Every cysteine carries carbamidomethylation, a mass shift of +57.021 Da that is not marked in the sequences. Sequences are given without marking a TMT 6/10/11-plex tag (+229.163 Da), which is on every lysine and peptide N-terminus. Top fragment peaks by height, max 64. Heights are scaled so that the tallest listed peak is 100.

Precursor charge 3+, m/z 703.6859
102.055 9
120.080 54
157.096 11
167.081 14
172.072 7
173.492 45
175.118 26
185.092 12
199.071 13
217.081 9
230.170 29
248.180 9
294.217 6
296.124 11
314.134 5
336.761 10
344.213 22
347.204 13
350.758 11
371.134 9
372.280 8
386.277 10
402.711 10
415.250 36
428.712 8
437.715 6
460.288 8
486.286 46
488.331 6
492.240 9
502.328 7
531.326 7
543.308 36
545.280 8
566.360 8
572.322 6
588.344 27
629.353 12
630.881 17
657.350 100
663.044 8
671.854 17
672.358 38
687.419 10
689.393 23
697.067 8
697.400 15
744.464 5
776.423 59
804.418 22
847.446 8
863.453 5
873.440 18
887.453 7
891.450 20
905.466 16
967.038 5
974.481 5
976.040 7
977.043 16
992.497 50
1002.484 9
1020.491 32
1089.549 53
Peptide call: NAAGNFSEPSESTGAITAR [0.99]
Mods: only the fixed ones; Elemental formula: C85[13C]4H142N25[15N]O33; Calculated monoisotopic mass: 2108.0337 Da; Error: +1.0 ppm; Share of listed intensity explained: 72%; Backbone bonds with an ion: 17 of 18; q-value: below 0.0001
Ions assigned: b5 = 657.350 | y8 = 776.423 | imm F = 120.080 | y11 = 1089.549 | y10 = 992.497 | b3 = 486.286 | b2 = 415.250 | b4 = 543.308 | b8 = 1020.491 | cleaved tag = 230.170 | y6 = 588.344 | y1 = 175.118 | y7 = 689.393 | b1 = 344.213 | b6 = 804.418 | b7 = 891.450 | b7-H2O = 873.440 | y9 = 905.466 | PS-H2O internal = 167.081 | SE-H2O internal = 199.071 | y3 = 347.204 | a5 = 629.353 | PS internal = 185.092 | SEP-H2O internal = 296.124 | PS-CO internal = 157.096 | imm E = 102.055 | SE internal = 217.081 | b8-H2O = 1002.484 | y4 = 460.288 | y11++ = 545.280 | y5 = 531.326 | GN internal = 172.072 | y9-H2O = 887.453 | a7 = 863.453 | y10-H2O = 974.481 | SEP internal = 314.134

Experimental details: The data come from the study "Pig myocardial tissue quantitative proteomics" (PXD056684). The sample comes from Sus scrofa domesticus. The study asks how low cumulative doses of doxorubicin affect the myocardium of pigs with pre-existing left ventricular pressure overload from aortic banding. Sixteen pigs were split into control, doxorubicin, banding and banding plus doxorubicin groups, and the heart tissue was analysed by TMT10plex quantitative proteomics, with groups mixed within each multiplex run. Recorded for this sample: strain: Large White; material: myocardial tissue. Peptides were generated by digestion with trypsin. The peptide ions were fragmented by HCD; the mass spectrometer was Orbitrap Fusion.